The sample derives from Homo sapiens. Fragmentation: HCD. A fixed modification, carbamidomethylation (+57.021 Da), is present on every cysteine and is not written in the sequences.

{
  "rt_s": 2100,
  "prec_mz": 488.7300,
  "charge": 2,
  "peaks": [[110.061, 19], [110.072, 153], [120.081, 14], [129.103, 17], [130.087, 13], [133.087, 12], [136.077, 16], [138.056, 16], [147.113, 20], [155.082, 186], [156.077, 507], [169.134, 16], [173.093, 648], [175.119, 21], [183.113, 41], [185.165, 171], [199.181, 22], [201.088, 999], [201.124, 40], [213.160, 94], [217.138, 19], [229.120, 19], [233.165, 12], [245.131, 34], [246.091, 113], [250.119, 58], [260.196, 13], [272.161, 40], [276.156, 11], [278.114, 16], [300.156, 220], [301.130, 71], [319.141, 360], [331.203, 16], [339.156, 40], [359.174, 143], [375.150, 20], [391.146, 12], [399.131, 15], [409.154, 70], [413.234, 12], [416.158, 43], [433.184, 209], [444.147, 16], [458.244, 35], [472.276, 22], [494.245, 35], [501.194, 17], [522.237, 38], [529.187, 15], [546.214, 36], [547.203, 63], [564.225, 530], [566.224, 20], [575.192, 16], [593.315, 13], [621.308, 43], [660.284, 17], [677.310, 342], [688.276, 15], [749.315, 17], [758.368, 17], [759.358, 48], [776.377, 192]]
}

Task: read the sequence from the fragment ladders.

Precursor (2+) at m/z 488.7300: neutral mass 975.445 Da.

Starting from water plus a proton (19.018), the y series reads from the C-terminus:
y1 156.077: +137.059 = H
y2 319.141: +163.064 = Y
y3 433.184: +114.043 = N
y4 564.225: +131.041 = M
y5 677.310: +113.085 = L/I
y6 776.377: +99.067 = V
Remaining mass between the last y ion and MH+: 200.08 = possibly A + E (order not shown)

The b series is read from the N-terminus and starts from a proton (1.007):
b2 201.088: +200.081 = possibly A + E (order not shown)
b3 300.156: +99.068 = V

Combined: {200.081}VLMNYH. These steps give only the mass of each gap. Leu and Ile weigh the same, so both are written L.

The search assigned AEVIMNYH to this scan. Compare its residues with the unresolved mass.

200.081 Da is AE, whose residues add up to 200.080.
The whole peptide comes to 975.448 Da, against 975.445 measured.

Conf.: 90%
Fragment matches: Imm-H 110.072; Imm-Y 136.077; y1 156.077; a2 173.093; internal-VI-CO 185.165; b2 201.088; internal-EV-CO 201.124; internal-VI 213.160; internal-IM-CO 217.138; internal-EV 229.120; internal-IM 245.131; internal-MN 246.091; internal-NY-CO 250.119; a3 272.161; internal-NY 278.114; b3 300.156; y2-H2O 301.130; y2 319.141; y5++ 339.156; internal-IMN 359.174; internal-MNY 409.154; y3-NH3 416.158; y3 433.184; internal-VIMN 458.244; internal-IMNY 522.237; y4-H2O 546.214; y4-NH3 547.203; y4 564.225; y5-NH3 660.284; y5 677.310; y6-NH3 759.358; y6 776.377